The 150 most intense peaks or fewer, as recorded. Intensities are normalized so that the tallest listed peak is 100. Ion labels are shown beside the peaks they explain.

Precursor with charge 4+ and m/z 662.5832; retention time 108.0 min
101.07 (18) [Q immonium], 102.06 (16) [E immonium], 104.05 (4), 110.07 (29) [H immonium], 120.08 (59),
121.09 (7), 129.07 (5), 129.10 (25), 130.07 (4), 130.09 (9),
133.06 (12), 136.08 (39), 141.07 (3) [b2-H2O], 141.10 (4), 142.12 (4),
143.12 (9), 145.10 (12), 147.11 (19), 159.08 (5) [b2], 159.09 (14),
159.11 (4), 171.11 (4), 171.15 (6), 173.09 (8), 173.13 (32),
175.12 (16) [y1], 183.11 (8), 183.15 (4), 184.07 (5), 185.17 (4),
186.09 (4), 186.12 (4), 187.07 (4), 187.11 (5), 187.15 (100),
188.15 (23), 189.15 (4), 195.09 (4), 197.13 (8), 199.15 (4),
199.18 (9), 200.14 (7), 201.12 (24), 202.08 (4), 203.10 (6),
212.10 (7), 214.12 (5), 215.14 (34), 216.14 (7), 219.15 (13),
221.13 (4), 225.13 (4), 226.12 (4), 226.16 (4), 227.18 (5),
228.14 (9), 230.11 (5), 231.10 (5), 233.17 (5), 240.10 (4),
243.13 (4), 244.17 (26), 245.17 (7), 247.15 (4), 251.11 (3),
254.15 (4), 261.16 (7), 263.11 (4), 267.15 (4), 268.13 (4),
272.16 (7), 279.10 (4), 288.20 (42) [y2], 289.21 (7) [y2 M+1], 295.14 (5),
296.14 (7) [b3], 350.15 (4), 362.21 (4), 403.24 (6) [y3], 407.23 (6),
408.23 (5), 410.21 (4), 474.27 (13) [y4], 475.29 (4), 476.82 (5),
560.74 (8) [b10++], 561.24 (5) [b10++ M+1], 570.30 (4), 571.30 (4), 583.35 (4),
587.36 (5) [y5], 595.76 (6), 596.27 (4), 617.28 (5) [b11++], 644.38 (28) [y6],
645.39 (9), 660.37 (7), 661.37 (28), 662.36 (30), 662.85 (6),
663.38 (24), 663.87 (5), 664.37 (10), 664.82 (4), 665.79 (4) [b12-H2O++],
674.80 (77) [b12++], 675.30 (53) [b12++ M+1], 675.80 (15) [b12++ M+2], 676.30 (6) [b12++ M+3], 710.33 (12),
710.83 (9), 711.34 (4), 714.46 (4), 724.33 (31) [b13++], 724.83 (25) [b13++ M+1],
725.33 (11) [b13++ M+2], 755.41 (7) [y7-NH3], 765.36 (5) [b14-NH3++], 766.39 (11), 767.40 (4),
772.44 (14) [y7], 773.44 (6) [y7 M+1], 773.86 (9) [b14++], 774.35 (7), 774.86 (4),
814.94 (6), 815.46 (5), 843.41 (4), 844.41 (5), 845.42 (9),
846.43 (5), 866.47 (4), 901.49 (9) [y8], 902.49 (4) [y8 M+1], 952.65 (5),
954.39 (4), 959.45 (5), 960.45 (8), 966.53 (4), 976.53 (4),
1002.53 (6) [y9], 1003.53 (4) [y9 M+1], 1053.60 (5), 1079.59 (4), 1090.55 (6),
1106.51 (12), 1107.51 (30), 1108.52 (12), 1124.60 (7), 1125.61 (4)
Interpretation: ASHVDQTEHDLDVVVTEQGLADLR [99%]
Formula: C111H179N33O42 | Calculated mass: 2646.2885 Da | Precursor error: +5.7 ppm | Share of listed intensity explained: 32% | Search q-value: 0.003 | Source protein: Acetyl-CoA hydrolase (ACH1, P83773) | Residues: 429-452 | Termini: one end was not made by the enzyme | Order not shown by the fragments: A1-S2, V4-D10

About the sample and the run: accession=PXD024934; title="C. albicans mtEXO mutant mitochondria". Sample from Candida albicans. Conditions of this sample: material: isolated mitochondria; extract: FASP trypsin digest. The peptides result from digestion with trypsin. Acquisition: HCD on LTQ Orbitrap Elite.